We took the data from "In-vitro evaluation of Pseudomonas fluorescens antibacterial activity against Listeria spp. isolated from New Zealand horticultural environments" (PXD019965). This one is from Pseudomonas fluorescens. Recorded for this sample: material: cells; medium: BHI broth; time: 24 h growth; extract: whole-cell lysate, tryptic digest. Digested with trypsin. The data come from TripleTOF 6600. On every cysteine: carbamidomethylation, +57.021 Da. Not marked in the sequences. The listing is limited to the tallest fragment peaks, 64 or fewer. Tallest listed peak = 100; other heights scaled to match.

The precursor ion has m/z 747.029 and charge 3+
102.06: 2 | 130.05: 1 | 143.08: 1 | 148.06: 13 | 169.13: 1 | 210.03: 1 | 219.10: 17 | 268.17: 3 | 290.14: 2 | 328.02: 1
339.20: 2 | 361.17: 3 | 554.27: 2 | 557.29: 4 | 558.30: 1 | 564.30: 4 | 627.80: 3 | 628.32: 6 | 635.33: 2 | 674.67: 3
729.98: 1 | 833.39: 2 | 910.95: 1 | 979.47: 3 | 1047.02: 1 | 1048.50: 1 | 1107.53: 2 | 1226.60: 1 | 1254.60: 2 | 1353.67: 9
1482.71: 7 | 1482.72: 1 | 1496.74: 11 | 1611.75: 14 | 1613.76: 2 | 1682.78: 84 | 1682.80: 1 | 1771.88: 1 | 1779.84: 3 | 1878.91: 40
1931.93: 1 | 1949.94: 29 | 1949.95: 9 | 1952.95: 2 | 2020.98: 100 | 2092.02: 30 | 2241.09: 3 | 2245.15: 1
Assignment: GRNHVAGGTEQFVEEAPVAAAE (prob. 0.99)
Modified residues: none | Molecular formula: C95H147N29O34 | Theoretical neutral mass: 2238.0665 Da | Explained intensity: 90% | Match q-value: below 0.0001 | Protein's organism: Pseudomonas fluorescens | Neutral mass: 2238.065 Da | Order not fixed by the main ion series: G1-V5, G7-E10
Matched peaks: [(102.06, "immonium E"), (130.05, "y1-H2O"), (143.08, "int AA"), (148.06, "y1"), (219.10, "y2"), (268.17, "int APV"), (290.14, "y3"), (339.20, "int APVA"), (361.17, "y4"), (554.27, "b11++"), (557.29, "y6"), (564.30, "b5"), (627.80, "b12++"), (628.32, "y7"), (635.33, "b6"), (833.39, "b9-NH3"), (979.47, "b10"), (1107.53, "b11"), (1226.60, "a12"), (1254.60, "b12"), (1353.67, "b13"), (1482.71, "b14"), (1611.75, "b15"), (1682.78, "b16"), (1779.84, "b17"), (1878.91, "b18"), (1931.93, "b19-H2O"), (1949.94, "b19"), (2020.98, "b20"), (2092.02, "b21")]